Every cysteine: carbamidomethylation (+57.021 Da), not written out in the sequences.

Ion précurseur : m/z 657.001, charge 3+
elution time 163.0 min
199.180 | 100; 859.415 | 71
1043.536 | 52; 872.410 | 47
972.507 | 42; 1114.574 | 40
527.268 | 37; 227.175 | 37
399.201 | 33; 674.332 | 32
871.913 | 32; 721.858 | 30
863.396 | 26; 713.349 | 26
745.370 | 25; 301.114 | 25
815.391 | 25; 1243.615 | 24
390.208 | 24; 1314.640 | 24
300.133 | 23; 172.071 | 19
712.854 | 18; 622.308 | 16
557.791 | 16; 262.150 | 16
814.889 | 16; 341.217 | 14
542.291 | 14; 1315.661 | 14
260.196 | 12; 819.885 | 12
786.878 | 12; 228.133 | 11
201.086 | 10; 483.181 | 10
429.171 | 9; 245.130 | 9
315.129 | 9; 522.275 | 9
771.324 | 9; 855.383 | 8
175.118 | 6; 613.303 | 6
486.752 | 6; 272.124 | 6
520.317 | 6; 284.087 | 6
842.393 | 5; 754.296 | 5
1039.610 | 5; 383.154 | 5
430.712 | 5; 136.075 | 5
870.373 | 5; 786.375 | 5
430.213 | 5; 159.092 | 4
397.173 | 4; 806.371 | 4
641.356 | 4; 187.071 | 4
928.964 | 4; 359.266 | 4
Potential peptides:
* LLNGEQAEAAINAFHQSR (near certain, 99%)
Modifications: none; Monoisotopic mass: 1967.9813 Da; Neutral mass: 1967.981 Da
Assigned peaks:
y1	175.118
y2	262.150
y3	390.208
y4	527.268
y5	674.332
y6	745.370
y7	859.415
y7^2+	430.213
y8	972.507
y8^2+	486.752
y9	1043.536
y9^2+	522.275
y10	1114.574
y10^2+	557.791
y11	1243.615
y11^2+	622.308
y12	1314.640
y13^2+	721.858
y14^2+	786.375
y15^2+	814.889
y16^2+	871.913
b2	227.175
b3	341.217
y7-NH3	842.393
y11-H2O^2+	613.303
y13-H2O^2+	712.854
y13-NH3^2+	713.349
y15-NH3^2+	806.371
y16-NH3^2+	863.396
a2	199.180
NG internal	172.071
GE internal	187.071
AE internal	201.086
LN internal	228.133
AEA internal	272.124
NGE internal	301.114
GEQ internal	315.129
NGEQ internal	429.171
y15^2+ iso1	815.391
y16^2+ iso1	872.410

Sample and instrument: Species of origin: Homo sapiens. Experimental condition: strain: K562; treatment: none (nuclear proteome); extract: nuclear extract, FASP digest; method: label-free, SAX fractionation; fraction: SAX pH 8. Which fragmentation method? HCD.